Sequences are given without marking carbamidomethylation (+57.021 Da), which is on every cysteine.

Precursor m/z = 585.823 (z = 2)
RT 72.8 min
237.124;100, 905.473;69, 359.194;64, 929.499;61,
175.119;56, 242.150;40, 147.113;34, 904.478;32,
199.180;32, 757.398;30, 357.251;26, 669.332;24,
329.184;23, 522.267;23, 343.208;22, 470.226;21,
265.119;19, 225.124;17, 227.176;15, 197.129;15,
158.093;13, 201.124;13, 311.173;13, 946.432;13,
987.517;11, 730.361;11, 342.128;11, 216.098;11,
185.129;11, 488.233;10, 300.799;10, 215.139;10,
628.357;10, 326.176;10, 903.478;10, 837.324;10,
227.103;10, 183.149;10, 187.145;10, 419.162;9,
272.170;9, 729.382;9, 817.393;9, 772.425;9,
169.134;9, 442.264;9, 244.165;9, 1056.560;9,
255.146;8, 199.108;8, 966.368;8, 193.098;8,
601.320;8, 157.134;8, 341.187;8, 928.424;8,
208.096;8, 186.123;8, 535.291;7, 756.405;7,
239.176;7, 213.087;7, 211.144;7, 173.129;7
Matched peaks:
* 147.113 = y1 +K
* 359.194 = y3 +PD
* 488.233 = y4 +Q(deam)
* 601.320 = y5 +L
* 729.382 = y6 +Q
* 929.499 = y8 +SL
* 242.150 = b2 +LQ
* 329.184 = b3 +S
* 442.264 = b4 +L
* 341.187 = y3-H2O
* 470.226 = y4-H2O
* 225.124 = b2-NH3
* 311.173 = b3-H2O
* 342.128 = int Q(deam)PD
Possible identities:
1. LQSLQLQ(deam)PDK | 98%
Modifications: deamidation on Q7; Molecular formula: C51H87N13O18; Calculated mass: 1169.6292 Da; Explained intensity: 29%; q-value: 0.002; Precursor neutral mass: 1169.631 Da

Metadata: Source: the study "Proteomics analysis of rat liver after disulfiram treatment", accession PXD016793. The analysed material came from Rattus norvegicus. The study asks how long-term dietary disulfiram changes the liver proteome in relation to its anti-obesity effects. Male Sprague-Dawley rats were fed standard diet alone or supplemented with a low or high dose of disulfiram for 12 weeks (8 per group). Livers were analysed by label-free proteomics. Experimental condition: strain: Sprague-Dawley; material: liver; treatment: disulfiram; dose: 100 mg/kg body weight; medium: standard diet; time: 12 weeks. Peptides were generated by digestion with trypsin. Measured on Q Exactive (HCD).